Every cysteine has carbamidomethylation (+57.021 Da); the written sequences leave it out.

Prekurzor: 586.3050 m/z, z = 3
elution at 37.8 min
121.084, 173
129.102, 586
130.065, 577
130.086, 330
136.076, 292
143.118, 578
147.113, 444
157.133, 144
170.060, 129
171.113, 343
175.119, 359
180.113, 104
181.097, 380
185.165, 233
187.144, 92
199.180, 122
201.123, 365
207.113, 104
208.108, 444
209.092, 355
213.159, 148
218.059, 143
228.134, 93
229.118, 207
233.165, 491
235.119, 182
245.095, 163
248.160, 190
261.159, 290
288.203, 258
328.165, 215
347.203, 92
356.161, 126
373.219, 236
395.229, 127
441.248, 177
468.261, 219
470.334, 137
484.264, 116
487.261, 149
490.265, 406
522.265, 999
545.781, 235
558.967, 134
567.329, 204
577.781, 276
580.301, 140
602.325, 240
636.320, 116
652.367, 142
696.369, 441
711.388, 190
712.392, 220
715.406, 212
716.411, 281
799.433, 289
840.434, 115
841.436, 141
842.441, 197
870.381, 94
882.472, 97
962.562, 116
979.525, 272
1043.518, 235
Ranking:
1. QPFLVEPM(ox)FKEFTK (secure)
Mods: oxidation on M8
Mass error: +1.5 ppm
Backbone bonds with an ion: 7 of 13
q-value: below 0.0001
From protein: Iron(III) ABC transporter, periplasmic iron-compound-binding protein (fbpA, B6EL20)
Species: Aliivibrio salmonicida
Residues the ladder does not order: Q1-L4, V5-E6, P7-M8, K10-E11
Marked peaks:
  129.102 y1-H2O
  130.086 y1-NH3
  147.113 y1
  208.108 b2-H2O
  209.092 b2-NH3
  248.160 y2
  356.161 b3-NH3
  395.229 y3
  468.261 b4-H2O
  490.265 y8-CH4SO^2
  522.265 y8^2
  567.329 b5-H2O
  577.781 y9-H2O^2
  580.301 precursor-H2O^3
  636.320 y10^2
  652.367 y5
  696.369 b6-H2O
  799.433 y6
  882.472 y7-CH4SO
  979.525 y8-CH4SO
  1043.518 y8

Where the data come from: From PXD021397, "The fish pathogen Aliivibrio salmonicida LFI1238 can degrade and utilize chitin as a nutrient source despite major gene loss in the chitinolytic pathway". The material is from Aliivibrio salmonicida LFI1238. Sample details: strain: LFI1238; medium: minimal medium with 1% beta-chitin as sole carbon source; time: mid-exponential phase. Digestion of the proteins employed trypsin. Instrument used: Q Exactive. Fragmentation used: HCD.